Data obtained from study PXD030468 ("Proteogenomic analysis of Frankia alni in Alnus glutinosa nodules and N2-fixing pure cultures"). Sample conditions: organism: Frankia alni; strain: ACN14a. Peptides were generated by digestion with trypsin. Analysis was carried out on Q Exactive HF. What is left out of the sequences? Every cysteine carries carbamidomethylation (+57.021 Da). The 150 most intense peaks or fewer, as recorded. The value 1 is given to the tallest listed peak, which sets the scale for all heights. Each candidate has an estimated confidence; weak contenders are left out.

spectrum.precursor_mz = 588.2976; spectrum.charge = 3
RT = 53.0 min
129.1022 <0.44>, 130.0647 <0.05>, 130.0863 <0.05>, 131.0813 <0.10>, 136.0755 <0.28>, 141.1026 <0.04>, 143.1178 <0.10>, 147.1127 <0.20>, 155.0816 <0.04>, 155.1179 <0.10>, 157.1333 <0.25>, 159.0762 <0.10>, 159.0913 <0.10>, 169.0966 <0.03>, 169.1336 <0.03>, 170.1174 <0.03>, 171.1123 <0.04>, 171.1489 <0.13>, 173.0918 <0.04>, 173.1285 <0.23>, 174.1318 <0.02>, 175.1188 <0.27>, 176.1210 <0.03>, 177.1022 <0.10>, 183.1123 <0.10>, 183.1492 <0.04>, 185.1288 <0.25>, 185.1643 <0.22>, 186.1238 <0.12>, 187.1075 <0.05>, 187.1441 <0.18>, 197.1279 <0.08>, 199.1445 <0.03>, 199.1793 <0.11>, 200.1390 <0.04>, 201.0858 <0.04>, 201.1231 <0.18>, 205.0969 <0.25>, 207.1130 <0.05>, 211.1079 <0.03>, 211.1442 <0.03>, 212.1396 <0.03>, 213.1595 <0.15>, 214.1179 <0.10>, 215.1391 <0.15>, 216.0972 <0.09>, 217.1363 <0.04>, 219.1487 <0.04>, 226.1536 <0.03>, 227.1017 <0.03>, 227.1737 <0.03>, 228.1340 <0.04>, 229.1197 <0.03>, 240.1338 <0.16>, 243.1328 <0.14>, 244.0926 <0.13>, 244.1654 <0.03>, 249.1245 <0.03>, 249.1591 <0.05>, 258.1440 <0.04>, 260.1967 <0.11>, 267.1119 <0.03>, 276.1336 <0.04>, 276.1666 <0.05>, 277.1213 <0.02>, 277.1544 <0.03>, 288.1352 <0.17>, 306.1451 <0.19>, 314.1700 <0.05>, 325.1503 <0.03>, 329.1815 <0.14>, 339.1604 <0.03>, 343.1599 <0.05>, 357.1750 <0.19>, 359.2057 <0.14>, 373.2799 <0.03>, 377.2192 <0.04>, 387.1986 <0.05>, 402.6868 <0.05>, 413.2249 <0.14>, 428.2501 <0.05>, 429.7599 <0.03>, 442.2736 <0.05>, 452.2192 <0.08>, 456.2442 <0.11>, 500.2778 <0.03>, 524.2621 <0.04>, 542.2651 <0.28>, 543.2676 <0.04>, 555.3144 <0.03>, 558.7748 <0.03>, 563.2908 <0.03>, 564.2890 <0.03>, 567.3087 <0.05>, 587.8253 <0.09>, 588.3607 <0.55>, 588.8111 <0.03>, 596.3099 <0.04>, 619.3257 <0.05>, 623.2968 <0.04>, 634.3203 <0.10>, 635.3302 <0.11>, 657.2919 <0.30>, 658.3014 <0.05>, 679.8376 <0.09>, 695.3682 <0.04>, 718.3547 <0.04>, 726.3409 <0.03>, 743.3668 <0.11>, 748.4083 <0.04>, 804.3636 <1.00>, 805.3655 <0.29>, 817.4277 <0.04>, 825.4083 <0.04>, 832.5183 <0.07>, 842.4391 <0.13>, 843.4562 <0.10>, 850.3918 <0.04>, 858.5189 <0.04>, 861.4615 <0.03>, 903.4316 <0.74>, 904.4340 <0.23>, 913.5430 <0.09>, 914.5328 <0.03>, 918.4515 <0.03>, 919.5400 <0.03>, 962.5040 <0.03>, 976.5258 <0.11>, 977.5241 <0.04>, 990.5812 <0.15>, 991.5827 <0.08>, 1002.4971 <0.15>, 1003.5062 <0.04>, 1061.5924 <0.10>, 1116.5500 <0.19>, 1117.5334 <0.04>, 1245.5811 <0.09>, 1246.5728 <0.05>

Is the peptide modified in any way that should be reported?
No, there is none to report.

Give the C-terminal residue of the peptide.
The residue is arginine (R).

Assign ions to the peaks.
804.3636 = y6, 903.4316 = y7, 657.2919 = y5, 805.3655 = y6 iso1, 542.2651 = y4, 175.1188 = y1, 205.0969 = b2, 904.4340 = y7 iso1, 306.1451 = b3, 1116.5500 = y9, 357.1750 = int. LEN, 288.1352 = b3-H2O, 240.1338 = int. GTV-H2O, 1002.4971 = y8, 413.2249 = y3, 842.4391 = b8-H2O, 743.3668 = b7-H2O, 456.2442 = int. VLEN, 177.1022 = a2, 1245.5811 = y10, 679.8376 = y11²⁺, 452.2192 = y7²⁺, 402.6868 = y6²⁺, 658.3014 = y5 iso1, 343.1599 = int. ENV, 276.1666 = y2, 387.1986 = b4-H2O, 623.2968 = y10²⁺, 543.2676 = y4 iso1, 1003.5062 = y8 iso1, 258.1440 = int. GTV, 524.2621 = y4-H2O, 325.1503 = int. ENV-H2O, 558.7748 = y9²⁺, 176.1210 = y1 iso1

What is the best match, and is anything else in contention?
FGTVLENVVFDEHTR
Confidence: firm, 99%
Close rivals: nothing close